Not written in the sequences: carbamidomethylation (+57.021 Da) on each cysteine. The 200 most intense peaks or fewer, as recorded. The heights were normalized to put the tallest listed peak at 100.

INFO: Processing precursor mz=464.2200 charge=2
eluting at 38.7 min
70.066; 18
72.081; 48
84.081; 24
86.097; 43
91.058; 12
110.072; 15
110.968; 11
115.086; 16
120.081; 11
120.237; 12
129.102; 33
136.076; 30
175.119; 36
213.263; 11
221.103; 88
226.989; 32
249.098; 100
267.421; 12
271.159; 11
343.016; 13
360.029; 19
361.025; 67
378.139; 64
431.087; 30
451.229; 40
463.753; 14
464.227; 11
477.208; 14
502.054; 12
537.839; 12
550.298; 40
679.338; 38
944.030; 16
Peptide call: [Gln->pyro-Glu]-QHEVFER
Certainty: 98%
PTMs: cyclisation to pyroglutamate on the N-terminus; Explained intensity: 52%; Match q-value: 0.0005; Source protein: Spectrin alpha chain, erythrocytic 1 (Spta1, D4A678); Organism: Rattus norvegicus; Neutral mass: 926.425 Da; Residues whose order the peaks leave open: Q1-H2, F5-E6
Assigned peaks: 175.119 y1, 451.229 y3, 550.298 y4, 679.338 y5, 249.098 b2, 378.139 b3, 477.208 b4, 221.103 a2, 72.081 Imm-V, 110.072 Imm-H, 120.081 Imm-F

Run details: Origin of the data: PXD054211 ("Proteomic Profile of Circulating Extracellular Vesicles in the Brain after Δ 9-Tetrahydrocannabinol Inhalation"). Sample from Rattus norvegicus. Conditions of this sample: strain: Wistar; material: cerebrospinal fluid extracellular vesicles; extract: size-exclusion EV isolation, RIPA lysis, tryptic digest. The proteins underwent trypsin digestion. Recorded on Q Exactive HF-X.